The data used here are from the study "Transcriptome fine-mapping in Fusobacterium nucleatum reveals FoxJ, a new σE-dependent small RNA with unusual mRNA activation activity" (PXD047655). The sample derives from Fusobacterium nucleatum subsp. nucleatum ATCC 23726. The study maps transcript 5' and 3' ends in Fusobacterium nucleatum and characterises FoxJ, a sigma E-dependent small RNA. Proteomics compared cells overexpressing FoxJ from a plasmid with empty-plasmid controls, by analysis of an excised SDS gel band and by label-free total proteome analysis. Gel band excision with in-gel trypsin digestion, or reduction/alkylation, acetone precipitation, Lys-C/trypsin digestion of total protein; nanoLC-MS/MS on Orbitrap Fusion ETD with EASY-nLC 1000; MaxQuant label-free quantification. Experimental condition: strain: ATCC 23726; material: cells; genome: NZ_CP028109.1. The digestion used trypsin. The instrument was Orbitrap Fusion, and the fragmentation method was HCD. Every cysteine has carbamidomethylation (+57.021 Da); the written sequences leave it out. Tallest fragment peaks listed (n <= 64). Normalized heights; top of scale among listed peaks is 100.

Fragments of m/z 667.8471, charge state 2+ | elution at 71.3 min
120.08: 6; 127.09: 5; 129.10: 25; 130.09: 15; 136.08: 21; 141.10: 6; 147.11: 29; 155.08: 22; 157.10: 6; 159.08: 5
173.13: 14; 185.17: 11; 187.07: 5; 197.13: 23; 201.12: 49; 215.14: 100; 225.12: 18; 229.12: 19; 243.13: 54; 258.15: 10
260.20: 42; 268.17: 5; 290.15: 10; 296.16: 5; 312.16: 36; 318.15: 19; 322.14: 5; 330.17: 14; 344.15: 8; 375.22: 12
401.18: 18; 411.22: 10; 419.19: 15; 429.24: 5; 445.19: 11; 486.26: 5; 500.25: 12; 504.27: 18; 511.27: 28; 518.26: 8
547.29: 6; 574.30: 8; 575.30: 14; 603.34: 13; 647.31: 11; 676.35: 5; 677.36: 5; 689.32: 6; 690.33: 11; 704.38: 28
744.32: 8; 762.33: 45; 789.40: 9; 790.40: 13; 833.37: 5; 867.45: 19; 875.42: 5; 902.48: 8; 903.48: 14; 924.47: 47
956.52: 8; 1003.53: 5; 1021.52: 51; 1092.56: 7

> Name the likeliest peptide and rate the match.
1. ELAPGYTVEDIK (very strong, 99%)

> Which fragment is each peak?
PG-CO internal 127.09
y1-H2O 129.10
y1-NH3 130.09
immonium Y 136.08
y1 147.11
PG internal 155.08
TV-CO internal 173.13
TV internal 201.12
a2 215.14
b2-H2O 225.12
VE internal 229.12
b2 243.13
y2 260.20
b3-H2O 296.16
TVE-H2O internal 312.16
PGY internal 318.15
GYT internal 322.14
TVE internal 330.17
VED internal 344.15
y3 375.22
b4 411.22
PGYT internal 419.19
TVED internal 445.19
y4-H2O 486.26
y4 504.27
y9^2+ 511.27
PGYTV internal 518.26
y5 603.34
PGYTVE internal 647.31
y6 704.38
y7 867.45
y8 924.47
y9 1021.52
y10 1092.56

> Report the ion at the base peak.
The annotation at m/z 215.14 is a2, which stands for the first 2 residues (EL), charge 1+, minus CO.

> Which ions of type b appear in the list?
b2 and b4.

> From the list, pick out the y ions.
y1, y2, y3, y4, y5, y6, y7, y8, y9 and y10.